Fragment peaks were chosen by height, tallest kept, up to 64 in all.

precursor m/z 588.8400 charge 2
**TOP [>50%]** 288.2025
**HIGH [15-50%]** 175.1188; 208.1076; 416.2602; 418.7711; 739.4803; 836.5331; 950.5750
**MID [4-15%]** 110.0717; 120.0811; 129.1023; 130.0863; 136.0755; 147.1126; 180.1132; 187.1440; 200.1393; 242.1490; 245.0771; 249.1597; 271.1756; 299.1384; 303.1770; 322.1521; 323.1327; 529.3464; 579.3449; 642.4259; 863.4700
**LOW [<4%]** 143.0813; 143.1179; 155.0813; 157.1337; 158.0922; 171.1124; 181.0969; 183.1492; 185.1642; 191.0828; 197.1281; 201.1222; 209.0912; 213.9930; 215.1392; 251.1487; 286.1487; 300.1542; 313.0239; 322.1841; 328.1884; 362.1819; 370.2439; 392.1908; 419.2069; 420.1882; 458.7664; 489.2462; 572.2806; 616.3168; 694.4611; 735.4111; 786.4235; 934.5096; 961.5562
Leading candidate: Q[Deamidated]PNPPLILQR
P(correct): 80%
Lower-ranked matches: QPNPPLILQR as its M+1 isotope (confidence 20%)
Precursor neutral mass: 1175.665 Da
Peak annotations, assuming the first:
ion	m/z
y1 +R	175.12
y2 +Q	303.18
y3 +L	416.26
y4 +I	529.35
y5 +L	642.43
y6 +P	739.48
y6^2	370.24
y7 +P	836.53
y7^2	418.77
y8 +N	950.58
y1-NH3	158.09
y2-NH3	286.15
b2-H2O	209.09
b3-H2O	323.13
b4-H2O	420.19

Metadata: The specimen is from Homo sapiens. Digest: trypsin. Which fragmentation method? HCD.